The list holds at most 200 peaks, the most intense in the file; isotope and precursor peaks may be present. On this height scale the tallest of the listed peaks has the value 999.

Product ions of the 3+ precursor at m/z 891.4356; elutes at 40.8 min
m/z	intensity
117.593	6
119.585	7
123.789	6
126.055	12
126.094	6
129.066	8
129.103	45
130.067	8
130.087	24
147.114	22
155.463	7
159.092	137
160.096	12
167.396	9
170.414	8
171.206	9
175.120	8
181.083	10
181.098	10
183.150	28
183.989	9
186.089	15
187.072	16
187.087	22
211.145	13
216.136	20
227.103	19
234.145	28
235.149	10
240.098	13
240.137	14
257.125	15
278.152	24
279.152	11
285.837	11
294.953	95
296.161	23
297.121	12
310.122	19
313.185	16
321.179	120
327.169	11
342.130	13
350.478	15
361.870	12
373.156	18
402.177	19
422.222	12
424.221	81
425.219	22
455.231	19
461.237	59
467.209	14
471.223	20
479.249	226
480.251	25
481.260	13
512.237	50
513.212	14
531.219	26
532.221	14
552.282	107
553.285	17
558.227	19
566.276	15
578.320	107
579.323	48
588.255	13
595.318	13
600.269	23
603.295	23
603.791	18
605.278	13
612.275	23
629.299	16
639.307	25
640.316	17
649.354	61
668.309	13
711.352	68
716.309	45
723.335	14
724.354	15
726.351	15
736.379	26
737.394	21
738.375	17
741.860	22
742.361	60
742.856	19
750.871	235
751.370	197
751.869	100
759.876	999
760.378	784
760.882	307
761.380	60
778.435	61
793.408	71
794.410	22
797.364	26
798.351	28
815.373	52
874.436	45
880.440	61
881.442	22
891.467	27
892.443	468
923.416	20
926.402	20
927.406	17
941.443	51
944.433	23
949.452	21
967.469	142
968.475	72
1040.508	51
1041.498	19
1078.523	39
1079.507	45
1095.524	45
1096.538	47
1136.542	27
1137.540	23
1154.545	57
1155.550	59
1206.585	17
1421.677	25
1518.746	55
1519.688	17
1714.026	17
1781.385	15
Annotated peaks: 759.88 -> y16++; 760.38 -> y16++ iso1; 760.88 -> y16++ iso2; 750.87 -> y16-H2O++; 479.25 -> y5+; 751.37 -> y16-H2O++ iso1; 967.47 -> y11+; 159.09 -> Imm-W; 321.18 -> y3+; 552.28 -> internal PPTQQ; 578.32 -> y6+; 751.87 -> y16-H2O++ iso2; 424.22 -> internal PPTQ; 968.48 -> y11+ iso1; 793.41 -> y9+; 711.35 -> y15++; 649.35 -> y7+; 880.44 -> y10+; 761.38 -> y16++ iso3; 461.24 -> y5-H2O+; 1155.55 -> y24-H2O++; 1154.55 -> b11+; 1518.75 -> y16+; 815.37 -> b8+; 579.32 -> y6+ iso1; 1095.52 -> y12+; 129.10 -> y1-H2O+; 716.31 -> b7+; 1078.52 -> y12-NH3+; 183.15 -> internal PL-CO; 798.35 -> b8-NH3+; 234.15 -> y2+; 1136.54 -> b11-H2O+; 797.36 -> b8-H2O+; 736.38 -> y8+; 531.22 -> b5+; 1421.68 -> y15+; 639.31 -> internal PPTQQS; 480.25 -> y5+ iso1; 278.15 -> internal PPT-H2O; 130.09 -> y1-NH3+; 1137.54 -> b11-H2O+ iso1; 296.16 -> internal PPT; 603.30 -> y13-H2O++; 881.44 -> y10+ iso1; 147.11 -> y1+; 794.41 -> y9+ iso1; 949.45 -> y11-H2O+; 216.14 -> y2-H2O+; 926.40 -> b9-H2O+; 402.18 -> b4+; 227.10 -> internal EP; 603.79 -> y13-H2O++ iso1; 927.41 -> b9-H2O+ iso1; 1206.59 -> y13-NH3+; 553.29 -> internal PPTQQ iso1; 640.32 -> internal PPTQQS iso1; 187.07 -> internal GE; 186.09 -> internal GQ; 257.13 -> internal QQ; 532.22 -> b5+ iso1; 513.21 -> b5-H2O+; 211.15 -> internal PL; 160.10 -> Imm-W iso1; 422.22 -> y4+; 327.17 -> internal PTQ; 235.15 -> y2+ iso1
Peptide matches:
#1 SAWGEGQVEPLPPTQQSSGSAVGTSSK: almost certain, 99%
Modified residues: none; Molecular formula: C113H178N32O43; Monoisotopic mass: 2671.2726 Da; Precursor mass error: +4.6 ppm

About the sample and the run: Derived from Homo sapiens. Fragmentation mode: HCD.